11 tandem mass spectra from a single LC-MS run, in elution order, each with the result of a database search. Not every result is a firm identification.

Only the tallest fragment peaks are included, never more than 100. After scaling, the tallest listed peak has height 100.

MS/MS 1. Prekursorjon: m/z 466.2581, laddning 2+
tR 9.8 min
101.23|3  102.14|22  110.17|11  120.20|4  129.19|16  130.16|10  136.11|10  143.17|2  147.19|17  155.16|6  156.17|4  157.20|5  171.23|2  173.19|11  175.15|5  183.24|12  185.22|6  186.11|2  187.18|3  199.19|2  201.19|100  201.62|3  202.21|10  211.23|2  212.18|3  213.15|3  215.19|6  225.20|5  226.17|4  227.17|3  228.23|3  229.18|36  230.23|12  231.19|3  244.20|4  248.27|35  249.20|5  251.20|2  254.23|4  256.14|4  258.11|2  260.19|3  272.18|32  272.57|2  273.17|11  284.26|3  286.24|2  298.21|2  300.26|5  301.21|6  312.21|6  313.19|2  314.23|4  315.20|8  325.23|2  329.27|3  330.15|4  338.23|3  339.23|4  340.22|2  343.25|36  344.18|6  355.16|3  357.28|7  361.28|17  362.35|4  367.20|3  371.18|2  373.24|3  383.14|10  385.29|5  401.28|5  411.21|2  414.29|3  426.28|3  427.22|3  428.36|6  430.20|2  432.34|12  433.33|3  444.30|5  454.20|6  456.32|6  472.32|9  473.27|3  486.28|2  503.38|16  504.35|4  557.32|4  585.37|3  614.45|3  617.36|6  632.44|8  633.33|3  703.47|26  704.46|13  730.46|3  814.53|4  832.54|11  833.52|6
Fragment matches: 129.19 y1-H2O, 147.19 y1, 201.19 a2, 211.23 b2-H2O, 229.18 b2, 248.27 y2, 272.18 a3, 300.26 b3, 343.25 y3-H2O or y7-H2O++, 361.28 y3, 362.35 y3 isotope, 411.21 b4-H2O, 414.29 y4-H2O, 432.34 y4, 433.33 y4 isotope, 472.32 a5, 503.38 y5, 504.35 y5 isotope, 614.45 y6-H2O, 632.44 y6, 633.33 y6 isotope, 703.47 y7, 704.46 y7 isotope, 814.53 y8-H2O, 832.54 y8, 833.52 y8 isotope
ID: VEAEAAITK
Assignment confidence: near certain, 99%
Modifications: none
Precursor neutral mass: 930.502 Da

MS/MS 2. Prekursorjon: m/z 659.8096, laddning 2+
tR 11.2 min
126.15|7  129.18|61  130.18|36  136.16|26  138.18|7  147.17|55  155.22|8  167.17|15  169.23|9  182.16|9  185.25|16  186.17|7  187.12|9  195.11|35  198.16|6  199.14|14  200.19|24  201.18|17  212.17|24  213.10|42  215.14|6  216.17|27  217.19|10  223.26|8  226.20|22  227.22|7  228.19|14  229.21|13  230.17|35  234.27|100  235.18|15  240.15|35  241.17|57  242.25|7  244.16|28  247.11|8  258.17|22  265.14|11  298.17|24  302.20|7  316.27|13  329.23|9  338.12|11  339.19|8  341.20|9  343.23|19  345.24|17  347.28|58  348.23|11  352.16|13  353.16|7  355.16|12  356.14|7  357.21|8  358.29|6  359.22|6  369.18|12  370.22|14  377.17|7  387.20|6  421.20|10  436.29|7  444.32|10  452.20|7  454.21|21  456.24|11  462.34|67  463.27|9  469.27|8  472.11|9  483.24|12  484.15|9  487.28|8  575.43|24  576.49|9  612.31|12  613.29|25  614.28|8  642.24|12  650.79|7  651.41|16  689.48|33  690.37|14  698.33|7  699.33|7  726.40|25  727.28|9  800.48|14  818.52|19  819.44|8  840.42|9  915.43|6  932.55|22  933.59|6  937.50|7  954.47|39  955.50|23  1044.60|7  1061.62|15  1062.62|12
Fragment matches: 129.18 y1-H2O, 147.17 y1, 216.17 y2-H2O, 230.17 a2, 234.27 y2, 240.15 b2-H2O, 241.17 b2-NH3, 258.17 b2, 345.24 y6++, 347.28 y3, 369.18 b3-H2O, 370.22 b3-NH3, 387.20 b3, 444.32 y4-H2O, 462.34 y4, 463.27 y4 isotope, 483.24 b4-H2O, 575.43 y5, 576.49 y5 isotope, 612.31 b5-H2O, 613.29 b5-NH3, 614.28 b5-NH3 isotope, 689.48 y6, 690.37 y6 isotope, 726.40 b6-H2O, 800.48 y7-H2O, 818.52 y7, 819.44 y7 isotope, 840.42 b7-NH3, 915.43 y8-NH3, 932.55 y8, 933.59 y8 isotope, 954.47 b8-H2O, 955.50 b8-H2O isotope, 1044.60 y9-NH3, 1061.62 y9, 1062.62 y9 isotope
ID: QEENENIDLSK
Assignment confidence: near certain, 99%
Modifications: none
Precursor neutral mass: 1317.605 Da

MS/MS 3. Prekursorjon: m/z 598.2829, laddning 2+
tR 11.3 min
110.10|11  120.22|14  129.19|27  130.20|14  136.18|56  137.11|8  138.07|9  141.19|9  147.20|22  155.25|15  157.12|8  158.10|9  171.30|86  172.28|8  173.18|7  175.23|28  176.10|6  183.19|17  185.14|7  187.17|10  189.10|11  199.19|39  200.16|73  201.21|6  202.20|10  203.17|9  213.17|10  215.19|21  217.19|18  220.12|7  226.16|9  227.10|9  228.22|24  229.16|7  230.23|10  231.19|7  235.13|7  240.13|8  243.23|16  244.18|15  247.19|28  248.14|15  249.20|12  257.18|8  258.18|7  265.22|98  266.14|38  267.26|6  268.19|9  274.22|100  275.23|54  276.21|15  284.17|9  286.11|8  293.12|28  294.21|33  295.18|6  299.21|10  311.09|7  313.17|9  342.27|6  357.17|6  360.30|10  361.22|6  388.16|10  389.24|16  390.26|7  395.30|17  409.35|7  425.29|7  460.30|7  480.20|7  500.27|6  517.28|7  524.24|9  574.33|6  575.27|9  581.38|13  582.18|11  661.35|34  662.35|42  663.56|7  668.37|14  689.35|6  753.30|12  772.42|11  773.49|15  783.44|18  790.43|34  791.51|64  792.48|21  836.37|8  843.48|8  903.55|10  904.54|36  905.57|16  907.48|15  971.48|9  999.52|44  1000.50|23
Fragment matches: 136.18 imm. Y, 157.12 y1-H2O, 158.10 y1-NH3, 175.23 y1, 257.18 y2-NH3, 265.22 a2, 274.22 y2, 293.12 b2, 388.16 b3-H2O, 389.24 y3, 460.30 y4, 517.28 b4-H2O, 574.33 y5, 661.35 y6, 772.42 y7-H2O, 790.43 y7, 903.55 y8
ID: EYIESNADVR
Assignment confidence: near certain, 99%
Modifications: none
Precursor neutral mass: 1194.551 Da

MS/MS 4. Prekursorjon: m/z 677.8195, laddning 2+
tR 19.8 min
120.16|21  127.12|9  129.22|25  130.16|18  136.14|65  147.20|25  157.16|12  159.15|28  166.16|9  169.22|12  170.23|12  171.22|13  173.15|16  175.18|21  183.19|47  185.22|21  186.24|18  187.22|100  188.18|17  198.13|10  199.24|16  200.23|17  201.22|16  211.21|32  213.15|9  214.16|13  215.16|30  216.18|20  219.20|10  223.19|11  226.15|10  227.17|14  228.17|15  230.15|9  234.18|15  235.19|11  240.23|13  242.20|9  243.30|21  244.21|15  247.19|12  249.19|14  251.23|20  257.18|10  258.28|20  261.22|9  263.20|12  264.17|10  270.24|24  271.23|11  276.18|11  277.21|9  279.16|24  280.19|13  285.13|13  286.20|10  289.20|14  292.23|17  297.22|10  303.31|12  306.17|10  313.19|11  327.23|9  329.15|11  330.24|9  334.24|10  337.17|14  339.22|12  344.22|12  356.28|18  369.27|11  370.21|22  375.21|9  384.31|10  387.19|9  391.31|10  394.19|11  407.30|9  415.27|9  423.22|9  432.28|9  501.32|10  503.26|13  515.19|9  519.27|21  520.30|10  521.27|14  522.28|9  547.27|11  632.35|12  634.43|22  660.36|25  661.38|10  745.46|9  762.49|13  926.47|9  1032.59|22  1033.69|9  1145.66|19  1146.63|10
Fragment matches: 136.14 imm. Y, 147.20 y1, 187.22 a2, 215.16 b2, 276.18 y2, 329.15 b3, 407.30 y3, 521.27 y4, 634.43 y5, 762.49 y6
ID: DVNTYQLNMEK
Assignment confidence: near certain, 99%
Modifications: none
Precursor neutral mass: 1353.624 Da

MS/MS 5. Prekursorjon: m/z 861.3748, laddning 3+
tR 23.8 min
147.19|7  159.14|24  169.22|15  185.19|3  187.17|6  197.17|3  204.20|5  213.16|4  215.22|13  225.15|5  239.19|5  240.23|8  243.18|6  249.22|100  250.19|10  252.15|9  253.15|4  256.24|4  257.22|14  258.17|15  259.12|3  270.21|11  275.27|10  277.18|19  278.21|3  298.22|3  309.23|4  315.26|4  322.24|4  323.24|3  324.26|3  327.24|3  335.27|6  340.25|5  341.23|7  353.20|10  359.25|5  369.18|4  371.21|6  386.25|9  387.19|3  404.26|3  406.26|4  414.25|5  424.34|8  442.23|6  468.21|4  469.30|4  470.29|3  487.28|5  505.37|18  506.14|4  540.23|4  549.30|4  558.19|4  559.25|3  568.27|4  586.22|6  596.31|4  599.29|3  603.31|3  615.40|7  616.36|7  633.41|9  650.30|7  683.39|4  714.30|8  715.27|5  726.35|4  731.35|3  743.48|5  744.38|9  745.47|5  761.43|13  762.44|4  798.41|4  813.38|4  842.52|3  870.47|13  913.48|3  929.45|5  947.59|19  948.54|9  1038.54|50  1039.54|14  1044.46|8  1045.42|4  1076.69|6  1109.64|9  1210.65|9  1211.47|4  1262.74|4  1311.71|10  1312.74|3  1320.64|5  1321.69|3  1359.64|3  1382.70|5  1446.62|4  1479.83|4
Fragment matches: 147.19 y1, 159.14 imm. W, 249.22 a2, 257.22 y2-H2O, 258.17 y2-NH3, 275.27 y2, 277.18 b2, 386.25 y3-H2O, 387.19 y3-H2O isotope, 404.26 y3, 505.37 y4, 603.31 b10++, 615.40 y5-H2O, 616.36 y5-NH3, 633.41 y5, 743.48 y6-H2O, 744.38 y6-NH3, 745.47 y6-NH3 isotope, 761.43 y6, 762.44 y6 isotope, 842.52 y7-H2O, 947.59 y8, 948.54 y8 isotope, 1076.69 y9, 1262.74 y10, 1320.64 b11, 1321.69 b11 isotope
ID: YIMDN[Deamidated]SHQQSDWESVQQTEQK
Assignment confidence: likely, 80%
Competing matches: YIMDNSHQ[Deamidated]QSDWESVQQTEQK (long shot, 5%); YIMDNSHQQ[Deamidated]SDWESVQQTEQK (long shot, 5%)
Precursor neutral mass: 2581.103 Da

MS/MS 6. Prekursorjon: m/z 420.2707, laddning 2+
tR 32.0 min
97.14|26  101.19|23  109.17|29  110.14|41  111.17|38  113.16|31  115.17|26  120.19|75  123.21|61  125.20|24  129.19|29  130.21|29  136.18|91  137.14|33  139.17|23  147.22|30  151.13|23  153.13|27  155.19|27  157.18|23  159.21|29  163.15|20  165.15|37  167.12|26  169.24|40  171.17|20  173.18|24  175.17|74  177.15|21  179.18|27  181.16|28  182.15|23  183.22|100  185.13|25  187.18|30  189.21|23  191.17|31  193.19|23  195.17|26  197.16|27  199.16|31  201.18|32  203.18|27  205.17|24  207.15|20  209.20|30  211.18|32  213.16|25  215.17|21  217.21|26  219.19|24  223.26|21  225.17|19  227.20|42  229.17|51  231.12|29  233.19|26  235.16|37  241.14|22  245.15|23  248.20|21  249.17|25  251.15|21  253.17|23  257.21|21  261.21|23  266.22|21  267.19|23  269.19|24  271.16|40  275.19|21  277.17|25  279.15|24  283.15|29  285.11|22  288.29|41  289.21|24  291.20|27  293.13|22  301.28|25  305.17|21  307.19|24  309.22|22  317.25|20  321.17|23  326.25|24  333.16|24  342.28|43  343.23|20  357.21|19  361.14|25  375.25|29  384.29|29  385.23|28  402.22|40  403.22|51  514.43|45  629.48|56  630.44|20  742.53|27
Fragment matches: 157.18 y1-H2O, 175.17 y1, 183.22 a2, 193.19 b2-H2O, 211.18 b2, 288.29 y2, 326.25 b3, 384.29 y3-NH3, 514.43 y4, 629.48 y5, 630.44 y5 isotope, 742.53 y6
ID: PIDILLR
Assignment confidence: toss-up, 60%
Precursor neutral mass: 838.527 Da

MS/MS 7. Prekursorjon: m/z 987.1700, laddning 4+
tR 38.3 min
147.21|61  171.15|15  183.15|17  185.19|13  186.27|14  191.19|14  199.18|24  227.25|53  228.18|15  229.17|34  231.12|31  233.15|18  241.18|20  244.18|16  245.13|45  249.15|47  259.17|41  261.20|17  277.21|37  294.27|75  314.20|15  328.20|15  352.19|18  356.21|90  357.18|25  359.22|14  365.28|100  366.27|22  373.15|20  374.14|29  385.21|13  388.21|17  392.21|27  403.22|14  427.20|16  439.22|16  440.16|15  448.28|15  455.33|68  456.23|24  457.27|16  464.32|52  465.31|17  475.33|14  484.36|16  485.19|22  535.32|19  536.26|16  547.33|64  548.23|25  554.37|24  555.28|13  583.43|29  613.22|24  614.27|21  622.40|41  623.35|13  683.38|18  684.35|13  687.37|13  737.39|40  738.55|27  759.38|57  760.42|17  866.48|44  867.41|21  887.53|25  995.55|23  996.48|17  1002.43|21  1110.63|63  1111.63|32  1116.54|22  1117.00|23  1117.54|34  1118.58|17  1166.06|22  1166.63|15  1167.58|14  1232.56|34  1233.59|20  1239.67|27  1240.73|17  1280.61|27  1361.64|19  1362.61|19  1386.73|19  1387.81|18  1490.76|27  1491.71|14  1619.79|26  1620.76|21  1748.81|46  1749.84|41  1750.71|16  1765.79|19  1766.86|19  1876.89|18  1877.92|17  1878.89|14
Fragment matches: 147.21 y1, 183.15 y3++, 277.21 y2-NH3, 294.27 y2, 365.28 y3, 366.27 y3 isotope, 464.32 y4, 465.31 y4 isotope, 535.32 y5, 547.33 b4, 548.23 b4 isotope, 622.40 y6, 623.35 y6 isotope, 737.39 y7, 759.38 b6, 760.42 b6 isotope, 866.48 y8, 867.41 y8 isotope, 887.53 b7, 995.55 y9, 996.48 y9 isotope, 1002.43 b8, 1110.63 y10, 1111.63 y10 isotope, 1116.54 b18++, 1117.54 b9, 1118.58 b9 isotope, 1166.06 b19++, 1232.56 b10, 1233.59 b10 isotope, 1239.67 y11, 1240.73 y11 isotope, 1361.64 b11, 1362.61 b11 isotope, 1386.73 y12, 1387.81 y12 isotope, 1490.76 b12, 1491.71 b12 isotope, 1619.79 b13, 1620.76 b13 isotope, 1748.81 b14, 1749.84 b14 isotope, 1876.89 b15, 1877.92 b15 isotope
ID: FRENPDQDDDEEEEKPEEVVEFEDEEDSAVAFK picked at isotope +1
Assignment confidence: very likely, 85%
Modifications: none
Precursor neutral mass: 3944.651 Da (M+1 peak)

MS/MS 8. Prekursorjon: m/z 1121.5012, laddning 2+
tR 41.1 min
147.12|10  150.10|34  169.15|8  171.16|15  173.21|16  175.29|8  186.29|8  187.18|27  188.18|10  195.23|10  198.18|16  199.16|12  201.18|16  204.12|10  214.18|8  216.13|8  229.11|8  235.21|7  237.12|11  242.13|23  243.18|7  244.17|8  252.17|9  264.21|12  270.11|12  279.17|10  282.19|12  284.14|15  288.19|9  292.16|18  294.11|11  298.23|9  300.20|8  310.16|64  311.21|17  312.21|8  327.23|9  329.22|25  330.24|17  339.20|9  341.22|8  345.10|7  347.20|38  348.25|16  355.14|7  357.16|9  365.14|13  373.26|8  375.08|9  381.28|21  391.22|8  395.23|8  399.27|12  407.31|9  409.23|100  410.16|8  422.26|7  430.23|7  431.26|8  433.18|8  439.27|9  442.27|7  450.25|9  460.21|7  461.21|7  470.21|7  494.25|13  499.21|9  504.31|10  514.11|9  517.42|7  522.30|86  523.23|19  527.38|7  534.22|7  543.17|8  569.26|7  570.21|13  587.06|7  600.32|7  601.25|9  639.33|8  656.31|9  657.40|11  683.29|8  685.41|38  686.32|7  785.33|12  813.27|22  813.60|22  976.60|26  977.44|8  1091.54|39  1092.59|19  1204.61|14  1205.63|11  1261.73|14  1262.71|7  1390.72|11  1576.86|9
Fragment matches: 150.10 y1, 173.21 b2, 237.12 y2, 282.19 a3, 292.16 b3-H2O, 310.16 b3, 347.20 y3-H2O, 365.14 y3, 381.28 a4, 391.22 b4-H2O, 409.23 b4, 410.16 b4 isotope, 460.21 y4-H2O, 461.21 y4-NH3, 494.25 a5, 504.31 b5-H2O, 522.30 b5, 523.23 b5 isotope, 657.40 a6, 685.41 b6, 686.32 b6 isotope, 976.60 b8, 977.44 b8 isotope, 1091.54 b9, 1092.59 b9 isotope, 1204.61 b10, 1205.63 b10 isotope, 1261.73 b11, 1262.71 b11 isotope, 1390.72 b12, 1576.86 b14
ID: DGHVLYQYDLGEGETSLQSM
Assignment confidence: near certain, 99%
Modifications: none
Precursor neutral mass: 2240.988 Da

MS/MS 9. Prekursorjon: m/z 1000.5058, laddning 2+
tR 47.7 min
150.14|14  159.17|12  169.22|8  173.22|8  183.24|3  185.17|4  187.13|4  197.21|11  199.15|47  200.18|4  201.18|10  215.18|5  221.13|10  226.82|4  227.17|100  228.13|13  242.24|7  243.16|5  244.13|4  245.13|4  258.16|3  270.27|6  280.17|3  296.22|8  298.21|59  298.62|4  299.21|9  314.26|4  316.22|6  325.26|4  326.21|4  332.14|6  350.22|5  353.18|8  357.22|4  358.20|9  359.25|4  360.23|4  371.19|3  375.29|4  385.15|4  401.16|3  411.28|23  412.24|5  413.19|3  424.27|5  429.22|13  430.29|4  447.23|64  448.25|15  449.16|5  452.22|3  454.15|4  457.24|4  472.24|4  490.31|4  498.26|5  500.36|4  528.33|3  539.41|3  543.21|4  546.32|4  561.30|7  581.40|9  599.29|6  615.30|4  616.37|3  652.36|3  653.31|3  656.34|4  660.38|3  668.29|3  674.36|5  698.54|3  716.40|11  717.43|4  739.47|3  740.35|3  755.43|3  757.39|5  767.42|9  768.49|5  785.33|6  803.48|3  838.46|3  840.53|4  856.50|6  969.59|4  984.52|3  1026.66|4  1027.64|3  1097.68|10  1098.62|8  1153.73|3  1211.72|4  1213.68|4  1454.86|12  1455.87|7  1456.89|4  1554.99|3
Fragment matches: 150.14 y1, 159.17 imm. W, 221.13 y2, 242.24 b2, 332.14 y3-H2O, 350.22 y3, 429.22 y4-H2O, 430.29 y4-H2O isotope, 447.23 y4, 448.25 y4 isotope, 528.33 y5-H2O, 546.32 y5, 739.47 b7, 840.53 b8, 1026.66 b9, 1027.64 b9 isotope, 1097.68 b10, 1098.62 b10 isotope, 1454.86 b13, 1455.87 b13 isotope
ID: IKPVVDSTWALEDVPEAM
Assignment confidence: near certain, 99%
Modifications: none
Precursor neutral mass: 1998.997 Da

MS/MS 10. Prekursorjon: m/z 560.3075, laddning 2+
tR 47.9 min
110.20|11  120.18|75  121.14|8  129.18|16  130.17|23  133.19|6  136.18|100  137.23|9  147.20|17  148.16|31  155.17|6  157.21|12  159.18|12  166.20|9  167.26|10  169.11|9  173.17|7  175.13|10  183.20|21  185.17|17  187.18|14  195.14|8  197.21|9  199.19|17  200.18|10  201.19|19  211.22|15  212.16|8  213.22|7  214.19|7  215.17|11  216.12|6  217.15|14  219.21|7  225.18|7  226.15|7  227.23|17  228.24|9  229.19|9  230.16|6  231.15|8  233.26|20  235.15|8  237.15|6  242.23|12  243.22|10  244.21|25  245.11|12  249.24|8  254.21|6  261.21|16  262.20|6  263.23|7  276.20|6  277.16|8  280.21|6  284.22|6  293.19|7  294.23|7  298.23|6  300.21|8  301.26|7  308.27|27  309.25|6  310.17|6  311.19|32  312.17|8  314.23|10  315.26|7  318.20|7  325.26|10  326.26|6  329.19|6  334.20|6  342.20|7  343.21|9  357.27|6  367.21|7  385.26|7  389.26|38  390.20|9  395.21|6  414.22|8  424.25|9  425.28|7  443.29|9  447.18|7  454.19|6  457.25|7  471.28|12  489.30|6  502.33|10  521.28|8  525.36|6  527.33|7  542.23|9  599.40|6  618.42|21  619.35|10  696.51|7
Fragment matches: 136.18 imm. Y, 148.16 y1, 233.26 a2, 261.21 b2, 293.19 y2-H2O, 311.19 y2, 389.26 b3, 390.20 b3 isotope, 424.25 y3, 502.33 b4, 521.28 y4, 599.40 b5, 618.42 y5, 619.35 y5 isotope, 696.51 b6
ID: FIQLPPLYE
Assignment confidence: near certain, 99%
Modifications: none
Precursor neutral mass: 1118.600 Da

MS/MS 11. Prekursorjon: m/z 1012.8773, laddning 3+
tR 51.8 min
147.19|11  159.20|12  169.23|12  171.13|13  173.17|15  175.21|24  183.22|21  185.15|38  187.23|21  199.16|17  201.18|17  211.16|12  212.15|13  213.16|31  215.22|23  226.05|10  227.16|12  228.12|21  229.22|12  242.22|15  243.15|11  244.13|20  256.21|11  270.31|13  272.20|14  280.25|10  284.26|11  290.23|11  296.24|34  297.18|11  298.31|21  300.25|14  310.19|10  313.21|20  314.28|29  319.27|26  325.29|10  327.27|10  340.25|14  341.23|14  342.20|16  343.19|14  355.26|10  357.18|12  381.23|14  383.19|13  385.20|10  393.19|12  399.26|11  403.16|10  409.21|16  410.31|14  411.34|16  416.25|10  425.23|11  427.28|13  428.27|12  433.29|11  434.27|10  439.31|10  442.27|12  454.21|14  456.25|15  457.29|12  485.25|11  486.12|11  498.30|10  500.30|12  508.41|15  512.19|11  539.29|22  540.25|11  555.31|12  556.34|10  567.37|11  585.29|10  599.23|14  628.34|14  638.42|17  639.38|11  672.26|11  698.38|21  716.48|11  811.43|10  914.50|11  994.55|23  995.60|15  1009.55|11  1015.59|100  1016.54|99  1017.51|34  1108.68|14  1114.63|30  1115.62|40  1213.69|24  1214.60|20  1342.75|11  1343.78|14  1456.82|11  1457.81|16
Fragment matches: 175.21 y1, 185.15 a2, 213.16 b2, 296.24 b3-H2O, 314.28 b3, 319.27 y3, 416.25 y4-H2O, 427.28 b4, 434.27 y4, 716.48 b7, 1016.54 y9, 1017.51 y9 isotope, 1108.68 b11-H2O, 1115.62 y10, 1343.78 y12, 1457.81 y13
ID: VLTISSDLPTVLQVLNEVVPNLEEN[Deamidated]GSR
Assignment confidence: likely, 70%
Competing matches: VLTISSDLPTVLQVLNEVVPN[Deamidated]LEENGSR (long shot, 10%)
Precursor neutral mass: 3035.610 Da

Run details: The material is from Apis mellifera. The study maps the cell surface proteome (surfaceome) of honey bee hemocytes to catalogue proteins that mediate immune cell interactions. Hemocytes were shaved with trypsin to release surface peptides, which were analysed by shotgun proteomics alongside transcriptomics. Experimental condition: material: hemocytes; extract: cell-surface tryptic shaving peptides. The proteins had been digested by trypsin. Mass spectrometer Orbitrap Exploris 240, fragmentation HCD. Fragment masses are of low resolution, good to about 0.5 m/z.